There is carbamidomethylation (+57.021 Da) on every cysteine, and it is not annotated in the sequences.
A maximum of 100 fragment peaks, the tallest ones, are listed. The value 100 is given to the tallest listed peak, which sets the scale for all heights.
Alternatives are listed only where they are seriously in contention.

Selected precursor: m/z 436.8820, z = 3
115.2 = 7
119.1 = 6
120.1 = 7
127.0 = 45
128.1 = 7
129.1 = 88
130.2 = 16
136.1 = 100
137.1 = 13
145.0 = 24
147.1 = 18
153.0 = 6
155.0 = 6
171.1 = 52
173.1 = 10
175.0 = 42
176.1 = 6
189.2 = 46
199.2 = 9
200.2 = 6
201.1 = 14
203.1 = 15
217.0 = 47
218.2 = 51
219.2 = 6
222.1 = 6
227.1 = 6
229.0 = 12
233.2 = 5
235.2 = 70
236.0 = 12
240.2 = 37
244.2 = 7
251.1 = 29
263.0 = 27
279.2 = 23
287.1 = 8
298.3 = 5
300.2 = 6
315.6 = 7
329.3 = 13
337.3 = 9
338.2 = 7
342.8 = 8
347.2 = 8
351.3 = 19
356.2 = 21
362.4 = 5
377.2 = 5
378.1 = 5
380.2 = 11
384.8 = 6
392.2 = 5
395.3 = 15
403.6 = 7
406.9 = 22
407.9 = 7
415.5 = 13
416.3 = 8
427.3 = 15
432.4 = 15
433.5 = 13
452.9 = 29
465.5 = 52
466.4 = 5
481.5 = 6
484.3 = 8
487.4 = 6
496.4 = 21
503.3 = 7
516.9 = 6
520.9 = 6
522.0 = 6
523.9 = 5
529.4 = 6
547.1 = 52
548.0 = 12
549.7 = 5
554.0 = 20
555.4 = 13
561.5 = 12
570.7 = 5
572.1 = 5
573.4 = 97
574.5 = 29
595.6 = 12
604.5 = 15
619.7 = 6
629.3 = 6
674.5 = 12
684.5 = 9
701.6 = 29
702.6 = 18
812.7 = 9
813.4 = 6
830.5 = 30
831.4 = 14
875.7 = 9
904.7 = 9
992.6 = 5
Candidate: TDYVEKPEEAK
Probability: 99%
Could also be: none
Mods: none
Chemical formula: C57H89N13O22
Calculated mass: 1307.6245 Da
Mass error: -0.3 ppm
Cleavages seen: 9 of 10
From protein: Peptidase S41 (BK022_26465, A0A1S1NZK6)
Location: 55-65
Protein's organism: Methylorubrum extorquens
Peak assignments: y1 (147.1) | y2 (218.2) | y3 (347.2) | y5 (573.4) | y6 (701.6) | y6²⁺ (351.3) | y7 (830.5) | y8²⁺ (465.5) | y9²⁺ (547.1) | y10²⁺ (604.5) | b2 (217.0) | b3 (380.2) | y1-H2O (129.1) | y2-NH3 (201.1) | y3-H2O (329.3) | b2-H2O (199.2) | a2 (189.2) | imm(Y) (136.1) | y5 M+1 (574.5) | y7 M+1 (831.4)

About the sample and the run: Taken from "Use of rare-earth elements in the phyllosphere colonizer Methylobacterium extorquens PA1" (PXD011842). organism=Methylorubrum extorquens PA1. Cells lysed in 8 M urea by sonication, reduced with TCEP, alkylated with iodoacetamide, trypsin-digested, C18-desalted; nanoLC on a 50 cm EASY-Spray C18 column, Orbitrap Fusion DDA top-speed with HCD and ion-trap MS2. Conditions of this sample: strain: PA1; material: bacterial cells. Digestion protease: trypsin. Data were collected with HCD fragmentation on Orbitrap Fusion. The fragment scans are low resolution (about ±0.5 m/z).